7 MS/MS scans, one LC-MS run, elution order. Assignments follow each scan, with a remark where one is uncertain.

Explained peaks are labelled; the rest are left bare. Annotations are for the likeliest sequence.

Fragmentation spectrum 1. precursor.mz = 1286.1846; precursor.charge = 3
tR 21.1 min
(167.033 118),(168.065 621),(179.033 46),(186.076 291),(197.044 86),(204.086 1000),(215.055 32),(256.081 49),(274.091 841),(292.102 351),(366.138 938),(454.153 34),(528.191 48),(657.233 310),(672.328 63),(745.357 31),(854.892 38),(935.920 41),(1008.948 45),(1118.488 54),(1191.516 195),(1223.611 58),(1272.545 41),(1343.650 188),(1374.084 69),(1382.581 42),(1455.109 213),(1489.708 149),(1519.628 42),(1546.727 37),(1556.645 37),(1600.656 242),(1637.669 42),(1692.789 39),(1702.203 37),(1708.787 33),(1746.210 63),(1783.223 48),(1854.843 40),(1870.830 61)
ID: unidentified

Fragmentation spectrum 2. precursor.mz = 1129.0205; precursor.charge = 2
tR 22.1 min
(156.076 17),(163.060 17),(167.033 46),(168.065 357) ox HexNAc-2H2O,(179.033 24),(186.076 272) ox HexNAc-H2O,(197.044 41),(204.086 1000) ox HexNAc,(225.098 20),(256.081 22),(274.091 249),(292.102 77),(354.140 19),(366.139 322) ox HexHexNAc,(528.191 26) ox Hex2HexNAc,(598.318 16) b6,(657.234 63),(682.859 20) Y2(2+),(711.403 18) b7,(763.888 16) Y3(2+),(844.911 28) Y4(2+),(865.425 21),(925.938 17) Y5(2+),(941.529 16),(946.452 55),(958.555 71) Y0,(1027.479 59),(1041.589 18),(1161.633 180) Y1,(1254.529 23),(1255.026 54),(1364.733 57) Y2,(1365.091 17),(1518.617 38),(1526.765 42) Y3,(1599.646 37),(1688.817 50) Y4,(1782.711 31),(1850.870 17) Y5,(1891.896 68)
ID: TPLTANITK, glycosylated (about 1298 Da of glycan, composition uncertain)
Chance of being right: 0.90

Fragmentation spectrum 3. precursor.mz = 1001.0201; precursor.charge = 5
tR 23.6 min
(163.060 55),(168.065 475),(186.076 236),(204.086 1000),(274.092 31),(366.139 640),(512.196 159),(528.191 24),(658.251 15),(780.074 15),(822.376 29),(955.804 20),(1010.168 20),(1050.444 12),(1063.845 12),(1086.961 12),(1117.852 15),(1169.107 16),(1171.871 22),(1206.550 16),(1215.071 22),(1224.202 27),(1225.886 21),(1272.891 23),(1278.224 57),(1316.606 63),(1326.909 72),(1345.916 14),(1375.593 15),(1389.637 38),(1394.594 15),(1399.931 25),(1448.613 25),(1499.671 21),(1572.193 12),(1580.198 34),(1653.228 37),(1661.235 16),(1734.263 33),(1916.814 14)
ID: no peptide assigned

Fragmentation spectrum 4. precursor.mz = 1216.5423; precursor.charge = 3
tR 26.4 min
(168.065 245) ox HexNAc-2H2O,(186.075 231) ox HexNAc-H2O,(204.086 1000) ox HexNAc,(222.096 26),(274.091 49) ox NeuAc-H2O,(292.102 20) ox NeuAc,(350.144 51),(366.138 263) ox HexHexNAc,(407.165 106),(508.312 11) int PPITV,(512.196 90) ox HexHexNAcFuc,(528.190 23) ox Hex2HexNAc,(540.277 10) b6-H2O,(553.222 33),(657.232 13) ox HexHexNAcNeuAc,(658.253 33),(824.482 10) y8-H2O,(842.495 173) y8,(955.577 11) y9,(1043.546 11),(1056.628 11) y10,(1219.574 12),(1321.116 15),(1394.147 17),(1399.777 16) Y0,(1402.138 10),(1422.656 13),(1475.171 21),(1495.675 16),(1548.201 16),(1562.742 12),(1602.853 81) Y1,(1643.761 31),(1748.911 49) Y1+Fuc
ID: ASNATLPPITVTSK carrying about 2247 Da of N-glycan of unsettled composition, taking the precursor as the M+1 isotope peak
Chance of being right: 0.90

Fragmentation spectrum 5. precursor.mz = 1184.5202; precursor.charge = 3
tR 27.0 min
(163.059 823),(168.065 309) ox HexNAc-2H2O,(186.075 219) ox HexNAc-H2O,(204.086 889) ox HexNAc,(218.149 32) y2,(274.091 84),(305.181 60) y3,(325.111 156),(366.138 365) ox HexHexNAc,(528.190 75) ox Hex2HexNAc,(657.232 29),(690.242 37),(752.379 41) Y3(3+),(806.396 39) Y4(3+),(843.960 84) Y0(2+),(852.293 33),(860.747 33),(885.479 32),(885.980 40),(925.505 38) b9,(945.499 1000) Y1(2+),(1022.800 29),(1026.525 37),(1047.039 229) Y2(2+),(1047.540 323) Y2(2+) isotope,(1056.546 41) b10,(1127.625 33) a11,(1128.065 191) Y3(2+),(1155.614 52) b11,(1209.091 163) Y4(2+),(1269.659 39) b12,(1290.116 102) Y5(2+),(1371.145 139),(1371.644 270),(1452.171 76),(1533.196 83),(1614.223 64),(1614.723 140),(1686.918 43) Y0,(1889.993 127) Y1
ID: VTVRPGESVMVNISAK, glycosylated (about 1865 Da of glycan, composition uncertain)
Chance of being right: 0.90

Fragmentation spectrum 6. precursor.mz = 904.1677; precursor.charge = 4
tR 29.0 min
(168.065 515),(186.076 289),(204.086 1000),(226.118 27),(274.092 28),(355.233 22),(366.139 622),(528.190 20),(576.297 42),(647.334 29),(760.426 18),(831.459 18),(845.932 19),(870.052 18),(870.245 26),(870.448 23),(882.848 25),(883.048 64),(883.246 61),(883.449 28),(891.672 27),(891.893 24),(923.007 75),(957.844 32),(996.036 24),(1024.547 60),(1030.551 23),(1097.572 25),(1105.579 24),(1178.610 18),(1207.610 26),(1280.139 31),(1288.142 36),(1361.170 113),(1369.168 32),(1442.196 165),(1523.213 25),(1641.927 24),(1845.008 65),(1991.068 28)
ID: unidentified

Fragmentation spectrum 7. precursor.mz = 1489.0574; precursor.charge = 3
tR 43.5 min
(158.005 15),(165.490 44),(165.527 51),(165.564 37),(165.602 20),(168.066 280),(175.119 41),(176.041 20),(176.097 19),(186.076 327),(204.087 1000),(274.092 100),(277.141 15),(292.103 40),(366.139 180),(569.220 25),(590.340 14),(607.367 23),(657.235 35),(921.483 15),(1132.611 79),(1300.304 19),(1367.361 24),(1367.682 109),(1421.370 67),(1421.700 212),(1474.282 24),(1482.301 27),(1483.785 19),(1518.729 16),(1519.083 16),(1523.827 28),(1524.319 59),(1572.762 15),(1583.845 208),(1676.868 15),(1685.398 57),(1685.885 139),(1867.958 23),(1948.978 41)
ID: unassigned

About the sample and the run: Proteolysis: trypsin. Ions fragmented via HCD.